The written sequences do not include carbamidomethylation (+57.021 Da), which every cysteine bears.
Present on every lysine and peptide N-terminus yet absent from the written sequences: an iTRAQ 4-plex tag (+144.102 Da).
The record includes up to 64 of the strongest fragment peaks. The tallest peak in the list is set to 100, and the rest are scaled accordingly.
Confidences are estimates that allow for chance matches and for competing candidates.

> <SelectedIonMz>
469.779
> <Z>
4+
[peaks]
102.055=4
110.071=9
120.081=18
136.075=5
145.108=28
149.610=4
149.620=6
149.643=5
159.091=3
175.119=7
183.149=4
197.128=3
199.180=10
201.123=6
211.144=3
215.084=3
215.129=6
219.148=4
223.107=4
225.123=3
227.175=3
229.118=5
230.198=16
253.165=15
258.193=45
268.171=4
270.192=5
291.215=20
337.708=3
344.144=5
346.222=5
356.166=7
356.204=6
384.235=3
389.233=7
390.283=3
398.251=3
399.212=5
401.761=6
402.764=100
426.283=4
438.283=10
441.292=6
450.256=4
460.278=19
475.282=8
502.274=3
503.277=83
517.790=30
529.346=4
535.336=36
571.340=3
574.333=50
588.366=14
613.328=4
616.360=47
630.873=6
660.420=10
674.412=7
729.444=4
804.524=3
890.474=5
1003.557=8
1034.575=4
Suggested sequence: LMNLLIDDIRPFK
How sure: 99%
Modified residues: only the fixed ones | Formula: C81[13C]6H146N20[15N]2O21S | Intensity explained: 78% | Cleavages seen: 12 of 12 | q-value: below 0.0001 | Source protein: Cilia- and flagella-associated protein 57 (Cfap57, Q9D180) | Observed mass: 1875.087 Da
Fragment annotation: 402.764: y5^2+; 503.277: b3; 574.333: y8^2+; 616.360: b4; 258.193: b1; 535.336: y3; 517.790: y7^2+; 145.108: tag ion; 291.215: y1; 460.278: y6^2+; 120.081: immonium F; 230.198: a1; 588.366: a4; 199.180: int LL-CO; 438.283: y2; 475.282: a3; 389.233: b2; 674.412: y4-NH3; 201.123: int ID-CO; 630.873: y9^2+; 344.144: int IDD; 270.192: int IR; 346.222: y4^2+; 229.118: int ID; 729.444: b5; 1034.575: y7; 268.171: y3^2+; 337.708: y4-NH3^2+; 804.524: y5; 227.175: int LL

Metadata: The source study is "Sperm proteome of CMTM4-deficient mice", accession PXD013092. Species sampled: Mus musculus. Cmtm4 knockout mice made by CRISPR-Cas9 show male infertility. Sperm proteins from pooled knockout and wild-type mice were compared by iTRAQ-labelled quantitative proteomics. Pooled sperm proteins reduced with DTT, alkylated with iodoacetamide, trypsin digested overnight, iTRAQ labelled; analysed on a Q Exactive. Experimental condition: material: sperm; itraq mix: Cmtm4 knockout and wild type. Protein digestion was performed with trypsin. Instrument | Q Exactive.